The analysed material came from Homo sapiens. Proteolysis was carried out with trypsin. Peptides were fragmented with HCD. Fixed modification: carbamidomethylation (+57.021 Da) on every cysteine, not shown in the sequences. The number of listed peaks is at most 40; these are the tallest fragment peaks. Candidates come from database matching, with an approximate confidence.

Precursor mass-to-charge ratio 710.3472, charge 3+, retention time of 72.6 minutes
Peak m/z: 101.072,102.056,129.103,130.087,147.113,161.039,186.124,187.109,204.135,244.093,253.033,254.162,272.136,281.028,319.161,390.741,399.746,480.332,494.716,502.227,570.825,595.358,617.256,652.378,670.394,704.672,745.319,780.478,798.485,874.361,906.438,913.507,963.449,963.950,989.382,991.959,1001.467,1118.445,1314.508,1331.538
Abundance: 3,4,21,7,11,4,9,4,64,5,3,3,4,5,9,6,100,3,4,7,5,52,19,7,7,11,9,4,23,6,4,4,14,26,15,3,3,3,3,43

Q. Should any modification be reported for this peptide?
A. No, none to report.

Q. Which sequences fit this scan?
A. RDTEDQEDQVDPRLIDGK, 0.99

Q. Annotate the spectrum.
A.
mz,ion
101.072,imm(Q)
102.056,imm(E)
129.103,y1-H2O
130.087,y1-NH3
147.113,y1
186.124,y2-H2O
187.109,y2-NH3
204.135,y2
244.093,int. DQ
254.162,int. PR
272.136,b2
319.161,y3
390.741,y7-H2O++
399.746,y7++
480.332,int. PRLI
502.227,b4
570.825,y10++
595.358,int. PRLID
617.256,b5
652.378,int. PRLIDG
704.672,precursor-NH3+++
745.319,b6
780.478,y7-H2O
798.485,y7
874.361,b7
913.507,y8
963.449,b16++
963.950,b16++ isotope
989.382,b8
991.959,b17++
1314.508,b11-NH3
1331.538,b11

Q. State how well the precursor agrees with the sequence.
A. The mass error is +7.8 ppm, as the calculated m/z is 710.3417.